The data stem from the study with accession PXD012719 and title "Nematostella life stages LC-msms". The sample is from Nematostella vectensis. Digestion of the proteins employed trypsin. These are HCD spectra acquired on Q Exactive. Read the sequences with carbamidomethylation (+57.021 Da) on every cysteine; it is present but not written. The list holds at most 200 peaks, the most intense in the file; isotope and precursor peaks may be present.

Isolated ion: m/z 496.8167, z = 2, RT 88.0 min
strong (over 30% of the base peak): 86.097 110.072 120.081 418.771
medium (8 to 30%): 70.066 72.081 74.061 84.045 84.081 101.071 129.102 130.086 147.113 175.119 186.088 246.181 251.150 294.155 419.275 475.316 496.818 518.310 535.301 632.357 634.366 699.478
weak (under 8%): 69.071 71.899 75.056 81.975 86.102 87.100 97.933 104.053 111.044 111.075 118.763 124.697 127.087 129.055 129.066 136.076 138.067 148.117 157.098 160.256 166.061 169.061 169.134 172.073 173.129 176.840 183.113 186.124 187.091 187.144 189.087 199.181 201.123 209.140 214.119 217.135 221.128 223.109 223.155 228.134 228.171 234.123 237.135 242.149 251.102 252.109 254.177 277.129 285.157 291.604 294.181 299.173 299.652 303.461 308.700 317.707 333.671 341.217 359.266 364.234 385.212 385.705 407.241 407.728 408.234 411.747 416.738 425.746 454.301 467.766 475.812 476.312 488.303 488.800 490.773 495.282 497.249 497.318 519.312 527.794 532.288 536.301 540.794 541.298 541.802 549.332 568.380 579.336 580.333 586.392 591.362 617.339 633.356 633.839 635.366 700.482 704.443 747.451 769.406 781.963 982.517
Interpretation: [Carbamyl]-LHLQVIVK
Certainty: 90%
Other candidates: none in contention
Molecular formula: C46H81N13O11 | Monoisotopic mass: 991.6179 Da | Precursor mass error: +1.0 ppm | Explained intensity: 63% | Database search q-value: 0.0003 | Taxon: Nematostella vectensis | Neutral mass: 991.619 Da | Stretches of unproven order: none
Ions assigned: 147.113 (y1); 246.181 (y2); 359.266 (y3); 586.392 (y5); 699.478 (y6); 418.771 (y7(2+)); 157.098 (b1); 294.155 (b2); 407.241 (b3); 535.301 (b4); 634.366 (b5); 747.451 (b6); 130.086 (y1-17); 228.171 (y2-18); 617.339 (b5-17); 129.102 (a1); 488.303 (p-17(2+)); 496.818 (p(2+)); 223.155 (int(HL-28)); 228.134 (int(QV)); 242.149 (int(LQ)); 251.150 (int(HL)); 341.217 (int(LQV)); 454.301 (int(LQVI)); 72.081 (immonium V); 84.045 (immonium Q-17); 84.081 (immonium K-17); 86.097 (immonium L/I); 101.071 (immonium Q); 110.072 (immonium H); 87.100 (immonium L/I 13C); 111.075 (immonium H 13C); 148.117 (y1 13C); 419.275 (y7(2+) 13C); 497.318 (p(2+) 13C); 536.301 (b4 13C); 635.366 (b5 13C); 700.482 (y6 13C)